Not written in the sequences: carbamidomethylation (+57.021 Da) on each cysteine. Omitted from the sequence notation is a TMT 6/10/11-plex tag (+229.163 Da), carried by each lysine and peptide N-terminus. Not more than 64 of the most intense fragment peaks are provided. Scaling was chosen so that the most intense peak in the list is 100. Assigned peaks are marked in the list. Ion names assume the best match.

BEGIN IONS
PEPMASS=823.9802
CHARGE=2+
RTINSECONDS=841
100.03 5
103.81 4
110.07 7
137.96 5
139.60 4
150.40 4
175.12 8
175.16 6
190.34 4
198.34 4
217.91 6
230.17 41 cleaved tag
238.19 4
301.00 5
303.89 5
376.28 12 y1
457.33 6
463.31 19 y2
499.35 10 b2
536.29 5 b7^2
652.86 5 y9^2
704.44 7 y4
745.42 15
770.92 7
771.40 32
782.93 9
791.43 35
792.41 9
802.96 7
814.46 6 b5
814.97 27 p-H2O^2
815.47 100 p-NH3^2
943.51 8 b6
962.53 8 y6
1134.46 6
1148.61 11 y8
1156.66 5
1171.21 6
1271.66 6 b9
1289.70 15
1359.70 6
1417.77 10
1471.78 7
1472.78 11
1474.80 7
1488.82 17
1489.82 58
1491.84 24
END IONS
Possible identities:
  LRGEEEQISK, confident, 99%
Modified residues: only the fixed ones
Calculated monoisotopic mass: 1645.9405 Da
Mass error: +3.3 ppm
Intensity explained: 42%
Cleavages seen: 8 of 9
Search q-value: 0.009
Source protein: Kinectin (KTN1, Q90631)
Residues: 941-950
Protein's organism: Gallus gallus
Precursor neutral mass: 1645.946 Da
Order not fixed by the main ion series: G3-E4

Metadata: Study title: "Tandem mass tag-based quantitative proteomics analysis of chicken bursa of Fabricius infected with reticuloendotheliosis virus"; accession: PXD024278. The sample was prepared from Gallus gallus. Experimental condition: strain: specific-pathogen-free chicken; material: bursa of Fabricius; fraction: 5. The digest was prepared with trypsin. Mass spectrometer: Q Exactive Plus. Fragmentation method: HCD.